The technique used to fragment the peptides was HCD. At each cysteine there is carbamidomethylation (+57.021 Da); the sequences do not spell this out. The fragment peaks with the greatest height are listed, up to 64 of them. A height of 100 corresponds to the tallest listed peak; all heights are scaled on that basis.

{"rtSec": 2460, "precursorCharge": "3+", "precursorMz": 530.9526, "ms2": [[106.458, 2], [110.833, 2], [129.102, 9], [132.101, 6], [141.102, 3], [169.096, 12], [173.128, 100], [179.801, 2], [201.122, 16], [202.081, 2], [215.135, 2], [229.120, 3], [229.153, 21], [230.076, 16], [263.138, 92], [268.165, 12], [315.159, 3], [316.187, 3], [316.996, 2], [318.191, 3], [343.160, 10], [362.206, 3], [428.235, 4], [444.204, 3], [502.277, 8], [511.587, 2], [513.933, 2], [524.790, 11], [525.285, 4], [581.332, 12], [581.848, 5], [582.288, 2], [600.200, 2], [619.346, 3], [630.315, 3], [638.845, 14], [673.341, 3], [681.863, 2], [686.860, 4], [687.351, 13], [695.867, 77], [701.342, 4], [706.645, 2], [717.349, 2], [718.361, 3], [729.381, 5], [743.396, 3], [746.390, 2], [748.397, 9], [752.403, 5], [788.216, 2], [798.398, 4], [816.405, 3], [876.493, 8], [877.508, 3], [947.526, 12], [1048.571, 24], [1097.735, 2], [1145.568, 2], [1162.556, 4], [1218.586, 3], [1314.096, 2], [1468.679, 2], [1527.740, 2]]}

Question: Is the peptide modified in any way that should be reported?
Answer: Negative.

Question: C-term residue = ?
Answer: Leucine or isoleucine, symbol L/I.

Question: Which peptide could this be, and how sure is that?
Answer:
1. SLNDITAKERFSPL (prob. 0.99)

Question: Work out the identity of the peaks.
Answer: y1 132.101, a2 173.128, b2 201.122, internal ND-28 202.081, y2 229.153, internal ND 230.076, y3 316.187, internal LND 343.160, internal NDIT 444.204, y9^2+ 524.790, y10^2+ 581.332, y11^2+ 638.845, b12-17^2+ 673.341, y12-18^2+ 686.860, y12-17^2+ 687.351, y12^2+ 695.867, y13-18^2+ 743.396, y6 748.397, y13^2+ 752.403, y7 876.493, y8 947.526, y9 1048.571